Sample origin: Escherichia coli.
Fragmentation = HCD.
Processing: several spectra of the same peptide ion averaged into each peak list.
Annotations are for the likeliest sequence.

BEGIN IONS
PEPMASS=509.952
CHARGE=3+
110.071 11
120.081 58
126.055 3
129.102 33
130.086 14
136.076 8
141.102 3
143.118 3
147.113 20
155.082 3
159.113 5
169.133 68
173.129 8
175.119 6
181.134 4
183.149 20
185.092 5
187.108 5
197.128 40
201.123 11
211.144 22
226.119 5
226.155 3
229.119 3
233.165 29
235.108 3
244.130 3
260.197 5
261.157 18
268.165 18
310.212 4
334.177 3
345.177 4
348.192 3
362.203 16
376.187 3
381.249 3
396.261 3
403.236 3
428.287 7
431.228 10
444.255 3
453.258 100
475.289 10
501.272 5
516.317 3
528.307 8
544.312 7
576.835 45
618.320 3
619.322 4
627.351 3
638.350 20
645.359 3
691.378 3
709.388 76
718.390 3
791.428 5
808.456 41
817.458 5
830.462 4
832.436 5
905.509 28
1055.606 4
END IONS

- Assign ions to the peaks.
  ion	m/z
y1 +K	147.113
y2 +L	260.197
y4 +PA	428.287
y8	830.462
y10 +PK	1055.606
y10++	528.307
y11++ +P	576.835
b2 +FL	261.157
b3 +D	376.187
b13++	691.378
y1-H2O	129.102
y1-NH3	130.086
a2	233.165
a3	348.192
F immonium	120.081

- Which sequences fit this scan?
  FLDPPKETTAPALK (99%)

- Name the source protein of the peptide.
  Magnesium-transporting ATPase, P-type 1 (mgtA, P0ABB8), residues 543 to 556.

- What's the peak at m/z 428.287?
  The signal at m/z 428.287 corresponds to y4, namely the last 4 residues (PALK), charge 1+.

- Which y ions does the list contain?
  y1, y2, y4, y8, y10 and y11.

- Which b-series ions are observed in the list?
  b2, b3 and b13.